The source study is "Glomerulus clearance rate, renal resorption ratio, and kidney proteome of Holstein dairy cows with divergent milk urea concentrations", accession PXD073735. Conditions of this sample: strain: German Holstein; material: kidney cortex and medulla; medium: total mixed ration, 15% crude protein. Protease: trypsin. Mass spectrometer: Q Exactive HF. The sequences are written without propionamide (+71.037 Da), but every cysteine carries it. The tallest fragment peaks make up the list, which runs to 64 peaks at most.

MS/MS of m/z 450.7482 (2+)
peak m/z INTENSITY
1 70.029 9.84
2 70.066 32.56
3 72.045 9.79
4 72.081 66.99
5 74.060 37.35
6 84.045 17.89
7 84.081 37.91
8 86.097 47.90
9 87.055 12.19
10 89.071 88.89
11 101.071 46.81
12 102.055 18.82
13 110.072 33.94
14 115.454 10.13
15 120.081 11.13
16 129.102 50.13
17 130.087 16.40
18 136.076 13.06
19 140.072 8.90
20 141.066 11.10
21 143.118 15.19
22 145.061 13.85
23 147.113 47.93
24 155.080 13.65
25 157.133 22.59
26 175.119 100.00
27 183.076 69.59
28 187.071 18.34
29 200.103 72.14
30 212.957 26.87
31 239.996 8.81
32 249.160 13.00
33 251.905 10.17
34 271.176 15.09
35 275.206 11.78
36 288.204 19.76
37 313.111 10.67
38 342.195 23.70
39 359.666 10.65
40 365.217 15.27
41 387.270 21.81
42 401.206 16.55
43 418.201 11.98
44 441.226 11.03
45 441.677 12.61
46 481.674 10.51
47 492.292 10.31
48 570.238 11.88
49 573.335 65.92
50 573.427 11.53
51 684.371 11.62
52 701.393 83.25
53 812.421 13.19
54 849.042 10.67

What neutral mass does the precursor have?
899.482 Da, from (m/z − 1.00728) × 2.

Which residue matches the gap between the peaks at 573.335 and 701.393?
That is a gap of 128.058, so it matches glutamine (Q) (residue mass 128.059).

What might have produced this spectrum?
AQQGEVIR - very high, 99%

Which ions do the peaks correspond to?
[(72.081, "imm(V)"), (84.045, "imm(E-H2O)"), (86.097, "imm(L/I)"), (101.071, "imm(Q)"), (102.055, "imm(E)"), (175.119, "y1"), (183.076, "b2-NH3"), (187.071, "int(GE)"), (200.103, "b2"), (271.176, "y2-NH3"), (288.204, "y2"), (342.195, "y6-H2O 2+"), (387.270, "y3"), (573.335, "y5"), (684.371, "y6-NH3"), (701.393, "y6"), (812.421, "y7-NH3")]

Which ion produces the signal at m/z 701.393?
For m/z 701.393, the assignment is y6: the last 6 residues (QGEVIR), charge 1+.

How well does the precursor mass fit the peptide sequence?
The error is -0.7 ppm, given a calculated m/z of 450.7485.

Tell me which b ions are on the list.
b2.